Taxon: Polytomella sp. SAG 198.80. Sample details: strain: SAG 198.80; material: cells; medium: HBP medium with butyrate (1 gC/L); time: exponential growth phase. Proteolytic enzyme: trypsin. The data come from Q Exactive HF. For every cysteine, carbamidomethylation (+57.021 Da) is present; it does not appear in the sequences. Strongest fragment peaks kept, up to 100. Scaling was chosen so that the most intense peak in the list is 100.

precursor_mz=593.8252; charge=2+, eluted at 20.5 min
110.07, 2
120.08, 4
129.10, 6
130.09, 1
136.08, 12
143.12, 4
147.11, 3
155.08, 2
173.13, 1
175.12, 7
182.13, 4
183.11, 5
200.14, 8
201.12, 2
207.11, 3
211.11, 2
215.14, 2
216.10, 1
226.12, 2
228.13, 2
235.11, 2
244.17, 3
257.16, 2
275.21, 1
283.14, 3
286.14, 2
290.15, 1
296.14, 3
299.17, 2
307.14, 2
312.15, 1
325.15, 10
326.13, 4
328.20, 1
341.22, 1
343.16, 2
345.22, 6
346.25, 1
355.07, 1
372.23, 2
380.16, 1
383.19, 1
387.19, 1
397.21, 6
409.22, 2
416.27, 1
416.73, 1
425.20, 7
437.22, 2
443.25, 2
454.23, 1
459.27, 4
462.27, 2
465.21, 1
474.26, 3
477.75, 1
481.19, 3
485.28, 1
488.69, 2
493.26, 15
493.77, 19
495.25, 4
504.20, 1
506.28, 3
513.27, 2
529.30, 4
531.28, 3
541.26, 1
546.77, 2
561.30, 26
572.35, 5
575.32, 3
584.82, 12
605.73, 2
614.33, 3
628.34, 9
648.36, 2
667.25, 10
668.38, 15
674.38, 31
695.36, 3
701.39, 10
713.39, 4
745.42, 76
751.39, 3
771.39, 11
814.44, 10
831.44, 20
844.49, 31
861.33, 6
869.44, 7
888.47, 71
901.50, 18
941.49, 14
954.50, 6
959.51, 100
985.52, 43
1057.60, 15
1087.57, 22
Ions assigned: 175.12 [y1], 345.22 [y3], 561.30 [y5], 674.38 [y6], 745.42 [y7], 844.49 [y8], 959.51 [y9], 228.13 [b2], 343.16 [b3], 513.27 [b5], 257.16 [y2-NH3], 328.20 [y3-NH3], 211.11 [b2-NH3], 325.15 [b3-H2O], 326.13 [b3-NH3], 425.20 [b4-NH3], 495.25 [b5-H2O], 200.14 [a2], 485.28 [a5], 584.82 [precursor-H2O²⁺], 173.13 [internal IS-CO], 183.11 [internal IS-H2O], 201.12 [internal IS], 286.14 [internal DVA], 387.19 [internal SEAV]
Likeliest peptide: QVDVAISEAVR
Probability: 99%
Formula: C50H87N15O18
Calculated mass: 1185.6354 Da
Precursor error: +0.4 ppm
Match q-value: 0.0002
Protein: pyruvate decarboxylase (PPAR00522_LOCUS7740, A0A7S0YE52)
Position in protein: 150-160
Residues the ladder does not order: Q1-V2, S7-E8, A9-V10